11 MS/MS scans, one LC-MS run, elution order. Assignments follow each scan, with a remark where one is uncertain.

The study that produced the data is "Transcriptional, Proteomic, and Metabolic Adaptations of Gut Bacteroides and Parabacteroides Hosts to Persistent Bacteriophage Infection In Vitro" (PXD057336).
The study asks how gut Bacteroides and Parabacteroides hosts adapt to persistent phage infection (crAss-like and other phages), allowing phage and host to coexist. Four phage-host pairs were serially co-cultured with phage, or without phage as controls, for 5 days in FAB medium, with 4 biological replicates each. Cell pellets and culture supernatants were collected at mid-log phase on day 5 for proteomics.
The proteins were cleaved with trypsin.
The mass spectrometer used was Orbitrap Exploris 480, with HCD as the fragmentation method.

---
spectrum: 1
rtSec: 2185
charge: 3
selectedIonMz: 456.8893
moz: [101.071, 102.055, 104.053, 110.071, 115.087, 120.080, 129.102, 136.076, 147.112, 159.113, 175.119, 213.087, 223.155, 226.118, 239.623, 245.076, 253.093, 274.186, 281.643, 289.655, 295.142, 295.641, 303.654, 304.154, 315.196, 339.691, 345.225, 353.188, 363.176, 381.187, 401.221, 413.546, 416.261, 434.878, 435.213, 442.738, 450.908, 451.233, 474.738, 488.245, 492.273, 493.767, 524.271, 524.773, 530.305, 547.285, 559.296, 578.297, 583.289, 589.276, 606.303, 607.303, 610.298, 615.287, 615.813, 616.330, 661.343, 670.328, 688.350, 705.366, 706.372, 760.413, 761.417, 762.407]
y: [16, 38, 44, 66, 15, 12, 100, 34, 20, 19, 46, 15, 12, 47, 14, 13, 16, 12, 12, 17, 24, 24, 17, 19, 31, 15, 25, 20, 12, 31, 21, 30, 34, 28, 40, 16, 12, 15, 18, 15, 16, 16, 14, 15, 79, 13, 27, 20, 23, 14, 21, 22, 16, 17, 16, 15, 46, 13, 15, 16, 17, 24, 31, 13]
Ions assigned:
175.119: y1
274.186: y2
345.225: y3
416.261: y4
530.305: y5
661.343: y6
760.413: y7
245.076: b2
610.298: y11-H2O 2+
102.055: a1
363.176: int(HPQ)
101.071: Q immonium
104.053: M immonium
110.071: H immonium
761.417: y7 isotope
Likeliest peptide: EDHPQVMNAAVR with an M+2 precursor [confident]
Chemical formula: C56H91N19O19S
Explained intensity: 33%
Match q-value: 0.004

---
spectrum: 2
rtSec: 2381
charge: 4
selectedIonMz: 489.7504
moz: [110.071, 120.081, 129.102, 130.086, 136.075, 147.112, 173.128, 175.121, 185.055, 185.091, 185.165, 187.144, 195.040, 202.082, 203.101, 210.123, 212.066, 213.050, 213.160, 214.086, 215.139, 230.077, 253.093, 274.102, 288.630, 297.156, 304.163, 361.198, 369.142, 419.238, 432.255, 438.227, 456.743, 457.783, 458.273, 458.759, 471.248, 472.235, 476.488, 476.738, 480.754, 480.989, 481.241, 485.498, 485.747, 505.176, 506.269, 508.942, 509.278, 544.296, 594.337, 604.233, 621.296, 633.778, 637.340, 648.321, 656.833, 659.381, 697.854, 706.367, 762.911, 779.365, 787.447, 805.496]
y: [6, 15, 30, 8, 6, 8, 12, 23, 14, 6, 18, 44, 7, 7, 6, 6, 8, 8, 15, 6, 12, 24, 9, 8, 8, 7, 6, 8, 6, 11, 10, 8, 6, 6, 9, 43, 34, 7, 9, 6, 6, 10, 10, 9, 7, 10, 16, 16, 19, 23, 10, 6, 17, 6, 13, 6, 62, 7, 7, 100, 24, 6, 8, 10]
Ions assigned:
175.121: y1
304.163: y2
432.255: y3
659.381: y5
787.447: y6
458.273: y7 2+
544.296: y9 2+
656.833: y12 2+
438.227: y12 3+
706.367: y13 2+
471.248: y13 3+
762.911: y14 2+
508.942: y14 3+
230.077: b2
648.321: y12-NH3 2+
697.854: y13-NH3 2+
212.066: b2-H2O
213.050: b2-NH3
202.082: a2
485.498: prec-NH3 4+
185.091: int(TT-H2O)
185.165: int(IV-CO)
187.144: int(TI-CO)
203.101: int(TT)
213.160: int(IV)
215.139: int(TI)
485.747: prec-NH3 4+ isotope
509.278: y14 3+ isotope
Likeliest peptide: DNTTIVN(-17.03)GAGDKQNIKER [likely]

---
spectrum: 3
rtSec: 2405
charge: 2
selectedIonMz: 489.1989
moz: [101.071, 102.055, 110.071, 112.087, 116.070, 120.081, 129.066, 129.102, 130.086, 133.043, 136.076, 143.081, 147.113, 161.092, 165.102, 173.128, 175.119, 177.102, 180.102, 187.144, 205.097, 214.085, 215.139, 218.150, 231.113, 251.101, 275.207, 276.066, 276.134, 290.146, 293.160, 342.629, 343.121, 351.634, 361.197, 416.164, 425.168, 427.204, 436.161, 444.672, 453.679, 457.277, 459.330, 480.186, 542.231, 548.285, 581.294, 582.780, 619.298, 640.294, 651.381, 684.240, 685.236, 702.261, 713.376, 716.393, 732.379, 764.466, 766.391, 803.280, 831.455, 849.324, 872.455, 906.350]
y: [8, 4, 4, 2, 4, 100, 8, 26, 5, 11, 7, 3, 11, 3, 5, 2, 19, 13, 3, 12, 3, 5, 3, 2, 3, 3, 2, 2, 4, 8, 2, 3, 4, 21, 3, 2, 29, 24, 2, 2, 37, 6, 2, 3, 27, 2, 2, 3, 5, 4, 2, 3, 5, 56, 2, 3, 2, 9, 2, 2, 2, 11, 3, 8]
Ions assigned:
175.119: y1
290.146: y2
427.204: y3
542.231: y4
702.261: y5
351.634: y5 2+
849.324: y6
425.168: y6 2+
906.350: y7
453.679: y7 2+
129.066: b2
276.134: b3
436.161: b4
803.280: b7
685.236: y5-NH3
342.629: y5-H2O 2+
343.121: y5-NH3 2+
416.164: y6-H2O 2+
444.672: y7-H2O 2+
101.071: a2
177.102: int(GF-CO)
205.097: int(GF)
276.066: int(C(+57.02)D)
110.071: H immonium
112.087: R-NH3 immonium
120.081: F immonium
133.043: C(cam) immonium
Likeliest peptide: AGFC(+57.02)DHDR [confident]
Chemical formula: C39H56N14O14S
Precursor error: +1.2 ppm
Explained intensity: 72%
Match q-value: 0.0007

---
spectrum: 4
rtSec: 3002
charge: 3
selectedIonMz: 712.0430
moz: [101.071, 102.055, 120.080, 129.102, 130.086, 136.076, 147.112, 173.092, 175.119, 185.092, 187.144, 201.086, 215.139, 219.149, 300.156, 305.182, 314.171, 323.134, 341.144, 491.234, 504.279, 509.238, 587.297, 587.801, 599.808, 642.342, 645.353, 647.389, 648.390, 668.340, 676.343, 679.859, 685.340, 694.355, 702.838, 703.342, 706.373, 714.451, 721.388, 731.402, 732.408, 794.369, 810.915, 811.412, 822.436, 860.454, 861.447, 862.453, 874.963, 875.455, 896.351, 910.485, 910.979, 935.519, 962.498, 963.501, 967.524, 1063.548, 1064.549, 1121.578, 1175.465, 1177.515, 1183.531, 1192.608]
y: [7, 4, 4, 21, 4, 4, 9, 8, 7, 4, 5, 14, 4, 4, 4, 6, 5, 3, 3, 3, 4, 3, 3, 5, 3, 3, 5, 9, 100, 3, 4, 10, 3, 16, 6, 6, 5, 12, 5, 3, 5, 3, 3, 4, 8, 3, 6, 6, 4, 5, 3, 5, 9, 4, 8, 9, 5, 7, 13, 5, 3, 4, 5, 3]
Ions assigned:
147.112: y1
721.388: y7
822.436: y8
935.519: y9
1064.549: y10
1121.578: y11
810.915: y15 2+
874.963: y16 2+
910.485: y17 2+
201.086: b2
314.171: b3
642.342: b6
599.808: b11 2+
129.102: y1-H2O
130.086: y1-NH3
173.092: a2
300.156: int(GEI)
101.071: Q immonium
102.055: E immonium
120.080: F immonium
811.412: y15 2+ isotope
910.979: y17 2+ isotope
Likeliest peptide: AEIAKEQNKGEITGFEAAVK with an M+1 precursor [probable]
Chemical formula: C93H153N25O32
Explained intensity: 31%
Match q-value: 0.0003

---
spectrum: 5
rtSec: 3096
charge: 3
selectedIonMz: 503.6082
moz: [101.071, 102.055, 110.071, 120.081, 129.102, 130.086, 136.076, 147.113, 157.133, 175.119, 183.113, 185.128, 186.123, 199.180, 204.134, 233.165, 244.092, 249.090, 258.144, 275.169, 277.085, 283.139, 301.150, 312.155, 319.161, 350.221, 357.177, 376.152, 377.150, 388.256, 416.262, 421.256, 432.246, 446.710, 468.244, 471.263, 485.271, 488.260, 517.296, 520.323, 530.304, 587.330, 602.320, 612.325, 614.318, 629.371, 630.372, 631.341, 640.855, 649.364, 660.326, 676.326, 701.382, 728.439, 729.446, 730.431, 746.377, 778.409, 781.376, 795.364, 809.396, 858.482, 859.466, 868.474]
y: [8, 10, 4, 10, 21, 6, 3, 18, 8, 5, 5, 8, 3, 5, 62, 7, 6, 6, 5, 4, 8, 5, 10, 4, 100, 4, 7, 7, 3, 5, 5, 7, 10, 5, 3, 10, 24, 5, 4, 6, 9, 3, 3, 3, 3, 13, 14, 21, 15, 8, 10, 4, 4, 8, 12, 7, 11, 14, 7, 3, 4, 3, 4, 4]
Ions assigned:
147.113: y1
275.169: y2
388.256: y3
517.296: y4
631.341: y5
859.466: y7
350.221: b3
421.256: b4
520.323: b5
649.364: b6
778.409: b7
129.102: y1-H2O
130.086: y1-NH3
258.144: y2-NH3
614.318: y5-NH3
101.071: Q immonium
102.055: E immonium
110.071: H immonium
Likeliest peptide: VLHAVEEVNELQK with an M+1 precursor [confident]
Chemical formula: C66H110N18O22
Explained intensity: 24%
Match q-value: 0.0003

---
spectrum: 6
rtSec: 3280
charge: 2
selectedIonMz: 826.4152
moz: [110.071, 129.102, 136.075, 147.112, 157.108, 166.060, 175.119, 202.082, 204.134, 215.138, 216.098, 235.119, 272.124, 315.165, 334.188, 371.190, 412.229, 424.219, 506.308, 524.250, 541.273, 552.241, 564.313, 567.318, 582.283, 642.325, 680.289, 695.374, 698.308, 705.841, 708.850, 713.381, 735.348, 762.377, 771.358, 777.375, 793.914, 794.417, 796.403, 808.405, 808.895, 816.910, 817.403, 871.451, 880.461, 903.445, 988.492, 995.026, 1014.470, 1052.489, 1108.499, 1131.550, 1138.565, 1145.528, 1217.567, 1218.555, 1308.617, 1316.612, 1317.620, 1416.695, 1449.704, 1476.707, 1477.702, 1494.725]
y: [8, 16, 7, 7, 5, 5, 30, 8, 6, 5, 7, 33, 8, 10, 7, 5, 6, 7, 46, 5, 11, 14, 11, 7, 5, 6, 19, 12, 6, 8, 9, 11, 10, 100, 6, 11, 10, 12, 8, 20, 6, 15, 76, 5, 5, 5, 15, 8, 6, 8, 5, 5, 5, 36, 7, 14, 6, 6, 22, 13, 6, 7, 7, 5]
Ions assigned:
175.119: y1
506.308: y4
880.461: y7
1138.565: y9
1494.725: y12
642.325: b5
771.358: b6
1145.528: b9
1476.707: b12
157.108: y1-H2O
1477.702: y12-NH3
816.910: prec-H2O 2+
817.403: prec-NH3 2+
315.165: int(KDA)
Likeliest peptide: RINEEEMKDAFLR with an M+1 precursor [confident]
Chemical formula: C70H115N21O23S
Explained intensity: 32%
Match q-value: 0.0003

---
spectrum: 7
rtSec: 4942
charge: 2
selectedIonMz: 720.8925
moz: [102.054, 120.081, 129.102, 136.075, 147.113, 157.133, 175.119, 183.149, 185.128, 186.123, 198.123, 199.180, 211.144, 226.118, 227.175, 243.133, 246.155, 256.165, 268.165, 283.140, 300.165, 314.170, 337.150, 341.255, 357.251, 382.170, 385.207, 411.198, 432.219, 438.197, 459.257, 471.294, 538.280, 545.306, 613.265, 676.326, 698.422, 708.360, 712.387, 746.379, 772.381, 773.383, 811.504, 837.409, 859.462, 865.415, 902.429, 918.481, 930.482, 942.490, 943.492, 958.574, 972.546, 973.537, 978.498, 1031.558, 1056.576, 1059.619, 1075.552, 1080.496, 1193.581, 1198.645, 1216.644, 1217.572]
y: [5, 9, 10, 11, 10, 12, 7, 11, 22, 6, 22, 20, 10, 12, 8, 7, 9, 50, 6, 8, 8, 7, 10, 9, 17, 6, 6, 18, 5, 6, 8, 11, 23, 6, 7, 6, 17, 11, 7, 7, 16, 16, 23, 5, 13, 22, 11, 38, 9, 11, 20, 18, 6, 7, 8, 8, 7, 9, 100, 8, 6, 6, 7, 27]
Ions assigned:
147.113: y1
357.251: y3
471.294: y4
698.422: y6
811.504: y7
958.574: y8
1059.619: y9
382.170: b4
129.102: y1-H2O
613.265: b6-NH3
712.387: prec-NH3 2+
120.081: F immonium
Likeliest peptide: IN(-17.03)GNTFININPIK [possible]; INGN(-17.03)TFININPIK [unlikely]
Localization is not certain.

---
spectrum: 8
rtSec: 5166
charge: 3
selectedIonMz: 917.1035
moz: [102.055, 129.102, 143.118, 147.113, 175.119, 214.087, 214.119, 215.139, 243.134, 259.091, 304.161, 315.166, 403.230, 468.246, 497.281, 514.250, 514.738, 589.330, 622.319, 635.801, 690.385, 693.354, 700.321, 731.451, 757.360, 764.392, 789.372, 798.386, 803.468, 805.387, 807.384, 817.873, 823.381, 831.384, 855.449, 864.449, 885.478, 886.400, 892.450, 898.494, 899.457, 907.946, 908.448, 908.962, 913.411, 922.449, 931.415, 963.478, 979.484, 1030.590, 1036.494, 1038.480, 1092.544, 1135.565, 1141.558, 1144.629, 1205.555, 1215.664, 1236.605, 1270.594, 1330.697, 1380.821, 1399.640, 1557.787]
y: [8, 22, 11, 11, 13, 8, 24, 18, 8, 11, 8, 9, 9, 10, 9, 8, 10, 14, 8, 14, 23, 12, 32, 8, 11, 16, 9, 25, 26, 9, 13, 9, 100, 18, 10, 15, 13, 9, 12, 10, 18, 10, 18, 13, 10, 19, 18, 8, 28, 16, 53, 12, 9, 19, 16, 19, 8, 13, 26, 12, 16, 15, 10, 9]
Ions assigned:
147.113: y1
622.319: y6
693.354: y7
764.392: y8
892.450: y9
979.484: y10
214.119: b2
129.102: y1-H2O
102.055: E immonium
Likeliest peptide: VNMSILGNHDEAGM(+15.99)GNLSQAAAADFAK with an M+1 precursor [possible]; VNM(+15.99)SILGNHDEAGMGNLSQAAAADFAK with an M+1 precursor [unlikely]
Localization is not certain.

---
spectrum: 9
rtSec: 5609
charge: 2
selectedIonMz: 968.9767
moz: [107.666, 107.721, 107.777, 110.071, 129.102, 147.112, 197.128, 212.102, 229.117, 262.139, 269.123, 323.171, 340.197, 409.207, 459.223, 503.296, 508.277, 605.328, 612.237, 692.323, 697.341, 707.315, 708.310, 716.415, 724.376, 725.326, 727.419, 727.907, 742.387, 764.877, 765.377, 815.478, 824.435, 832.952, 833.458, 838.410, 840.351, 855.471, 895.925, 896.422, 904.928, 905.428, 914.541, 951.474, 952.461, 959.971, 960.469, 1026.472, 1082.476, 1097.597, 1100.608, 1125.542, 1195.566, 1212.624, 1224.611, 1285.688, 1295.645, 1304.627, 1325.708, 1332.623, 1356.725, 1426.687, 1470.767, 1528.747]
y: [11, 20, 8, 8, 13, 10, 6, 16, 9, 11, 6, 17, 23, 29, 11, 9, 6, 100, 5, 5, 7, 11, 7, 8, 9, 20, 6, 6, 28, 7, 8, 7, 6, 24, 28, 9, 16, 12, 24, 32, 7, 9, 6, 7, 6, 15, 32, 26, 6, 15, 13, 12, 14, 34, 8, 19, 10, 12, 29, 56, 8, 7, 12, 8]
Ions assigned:
147.112: y1
262.139: y2
409.207: y3
508.277: y4
605.328: y5
742.387: y6
855.471: y7
1097.597: y9
1212.624: y10
1325.708: y11
832.952: y14 2+
612.237: b5
725.326: b6
840.351: b7
1082.476: b9
1195.566: b10
1332.623: b11
1528.747: b13
764.877: b13 2+
838.410: b14 2+
895.925: b15 2+
129.102: y1-H2O
724.376: y6-H2O
824.435: y14-NH3 2+
707.315: b6-H2O
1304.627: a11
959.971: prec-H2O 2+
960.469: prec-NH3 2+
197.128: int(PV)
212.102: int(PN)
229.117: int(LD)
340.197: int(PNK)
459.223: int(PVFD)
110.071: H immonium
765.377: b13 2+ isotope
833.458: y14 2+ isotope
896.422: b15 2+ isotope
Likeliest peptide: C(+39.99)EPNKLDELLHPVFDK [likely]

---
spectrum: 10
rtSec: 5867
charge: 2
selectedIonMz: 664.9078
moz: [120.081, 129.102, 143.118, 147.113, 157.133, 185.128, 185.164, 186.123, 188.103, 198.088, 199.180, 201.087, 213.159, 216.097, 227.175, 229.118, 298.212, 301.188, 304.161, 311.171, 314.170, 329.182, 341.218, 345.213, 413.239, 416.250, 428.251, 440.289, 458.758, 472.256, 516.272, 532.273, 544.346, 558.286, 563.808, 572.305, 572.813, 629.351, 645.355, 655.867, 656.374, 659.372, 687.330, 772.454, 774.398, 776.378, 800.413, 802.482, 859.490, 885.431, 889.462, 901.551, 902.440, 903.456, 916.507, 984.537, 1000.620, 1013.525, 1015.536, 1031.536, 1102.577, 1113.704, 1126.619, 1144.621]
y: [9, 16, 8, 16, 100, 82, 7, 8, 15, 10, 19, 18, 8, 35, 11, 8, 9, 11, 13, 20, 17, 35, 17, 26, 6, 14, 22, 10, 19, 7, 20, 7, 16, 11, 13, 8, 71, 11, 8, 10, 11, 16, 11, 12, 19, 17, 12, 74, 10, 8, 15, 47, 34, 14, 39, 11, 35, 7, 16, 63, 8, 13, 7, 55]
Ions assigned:
147.113: y1
802.482: y7
901.551: y8
1000.620: y9
1113.704: y10
216.097: b2
329.182: b3
428.251: b4
129.102: y1-H2O
198.088: b2-H2O
311.171: b3-H2O
188.103: a2
301.188: a3
472.256: int(PINF)
656.374: int(PINFLA)
120.081: F immonium
Likeliest peptide: NTLVVPINFLAK [likely]

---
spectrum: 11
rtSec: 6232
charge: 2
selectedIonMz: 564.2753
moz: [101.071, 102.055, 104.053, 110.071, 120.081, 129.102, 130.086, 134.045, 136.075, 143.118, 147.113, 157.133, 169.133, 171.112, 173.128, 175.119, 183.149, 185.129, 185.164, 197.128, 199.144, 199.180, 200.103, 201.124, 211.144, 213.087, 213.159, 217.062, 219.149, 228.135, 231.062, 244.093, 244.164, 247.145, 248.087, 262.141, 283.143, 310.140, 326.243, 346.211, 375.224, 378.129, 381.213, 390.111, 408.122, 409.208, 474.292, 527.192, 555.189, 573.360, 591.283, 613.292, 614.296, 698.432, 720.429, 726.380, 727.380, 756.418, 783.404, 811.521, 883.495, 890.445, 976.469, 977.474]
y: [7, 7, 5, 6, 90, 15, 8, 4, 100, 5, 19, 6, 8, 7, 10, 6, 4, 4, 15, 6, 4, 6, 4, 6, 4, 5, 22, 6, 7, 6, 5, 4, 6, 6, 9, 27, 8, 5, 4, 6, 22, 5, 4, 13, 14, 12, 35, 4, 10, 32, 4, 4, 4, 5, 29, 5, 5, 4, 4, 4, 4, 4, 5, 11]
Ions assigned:
147.113: y1
262.141: y2
375.224: y3
474.292: y4
573.360: y5
720.429: y6
883.495: y7
408.122: b3
555.189: b4
129.102: y1-H2O
130.086: y1-NH3
390.111: b3-H2O
217.062: a2
527.192: a4
185.164: int(VI-CO)
199.144: int(VV)
213.159: int(VI)
219.149: int(FV-CO)
247.145: int(FV)
346.211: int(FVV)
120.081: F immonium
136.075: Y immonium
Likeliest peptide: C(+39.99)TYFVVIDK [likely]